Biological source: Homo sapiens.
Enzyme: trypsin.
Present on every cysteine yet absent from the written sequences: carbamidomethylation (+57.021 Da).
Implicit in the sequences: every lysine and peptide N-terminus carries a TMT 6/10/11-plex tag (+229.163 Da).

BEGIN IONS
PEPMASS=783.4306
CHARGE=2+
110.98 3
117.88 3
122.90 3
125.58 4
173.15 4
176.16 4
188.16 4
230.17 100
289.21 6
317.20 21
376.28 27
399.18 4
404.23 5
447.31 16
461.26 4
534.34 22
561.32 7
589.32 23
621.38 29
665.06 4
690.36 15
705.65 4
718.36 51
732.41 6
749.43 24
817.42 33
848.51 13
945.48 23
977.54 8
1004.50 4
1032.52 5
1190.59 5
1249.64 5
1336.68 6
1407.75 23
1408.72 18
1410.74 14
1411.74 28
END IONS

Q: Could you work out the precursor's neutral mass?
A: 1564.847 Da. Working: subtract the proton mass 1.00728 from the m/z, then multiply by 2.

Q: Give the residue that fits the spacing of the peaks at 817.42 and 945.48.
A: The gap comes to 128.06. The residue that fits is glutamine (Q), residue mass 128.06.

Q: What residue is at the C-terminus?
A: The residue is lysine (K).

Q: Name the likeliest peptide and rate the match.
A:
1) SSGQEVQSSAK	confident, 99%

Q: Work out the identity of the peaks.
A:
| m/z | ion |
|---|---|
| 230.17 | intact tag |
| 289.21 | a1 |
| 317.20 | b1 |
| 376.28 | y1 |
| 404.23 | b2 |
| 447.31 | y2 |
| 461.26 | b3 |
| 534.34 | y3 |
| 561.32 | a4 |
| 589.32 | b4 |
| 621.38 | y4 |
| 690.36 | a5 |
| 718.36 | b5 |
| 732.41 | y5-NH3 |
| 749.43 | y5 |
| 817.42 | b6 |
| 848.51 | y6 |
| 945.48 | b7 |
| 977.54 | y7 |
| 1032.52 | b8 |
| 1190.59 | b10 |
| 1249.64 | y10 |

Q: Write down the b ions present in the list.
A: b1, b2, b3, b4, b5, b6, b7, b8 and b10.

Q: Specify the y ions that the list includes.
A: y1, y2, y3, y4, y5, y6, y7 and y10.